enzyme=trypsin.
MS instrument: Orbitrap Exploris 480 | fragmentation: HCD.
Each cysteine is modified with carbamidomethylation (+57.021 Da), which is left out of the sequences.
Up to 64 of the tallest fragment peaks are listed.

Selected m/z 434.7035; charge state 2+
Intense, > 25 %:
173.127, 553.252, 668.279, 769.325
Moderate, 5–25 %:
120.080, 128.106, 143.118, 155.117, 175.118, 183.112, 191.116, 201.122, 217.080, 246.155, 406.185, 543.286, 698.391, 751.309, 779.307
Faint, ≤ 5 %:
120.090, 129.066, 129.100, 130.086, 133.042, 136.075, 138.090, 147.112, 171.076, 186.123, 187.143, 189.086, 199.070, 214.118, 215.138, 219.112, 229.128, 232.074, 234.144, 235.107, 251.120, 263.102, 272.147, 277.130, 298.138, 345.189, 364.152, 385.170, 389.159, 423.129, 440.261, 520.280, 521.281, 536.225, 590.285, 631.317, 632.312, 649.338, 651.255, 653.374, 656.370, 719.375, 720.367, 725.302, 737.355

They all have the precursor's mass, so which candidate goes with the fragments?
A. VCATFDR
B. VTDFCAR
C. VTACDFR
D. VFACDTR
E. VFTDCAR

Option B: VTDFCAR. Series b and y, matched ions: 3 for A, 9 for B, 5 for C, 3 for D and 5 for E.

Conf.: secure
Fragment annotation: y1 at 175.118 | y2 at 246.155 | y3 at 406.185 | y4 at 553.252 | y4++ at 277.130 | y5 at 668.279 | y6 at 769.325 | y6++ at 385.170 | b2 at 201.122 | y2-NH3 at 229.128 | y3-NH3 at 389.159 | y4-NH3 at 536.225 | y5-NH3 at 651.255 | y6-H2O at 751.309 | b2-H2O at 183.112 | b3-H2O at 298.138 | a2 at 173.127 | int TD-CO at 189.086 | int TD-H2O at 199.070 | int TD at 217.080 | int CA at 232.074 | int DF-CO at 235.107 | int DF at 263.102 | int DFC at 423.129 | immonium F at 120.080 | immonium C(cam) at 133.042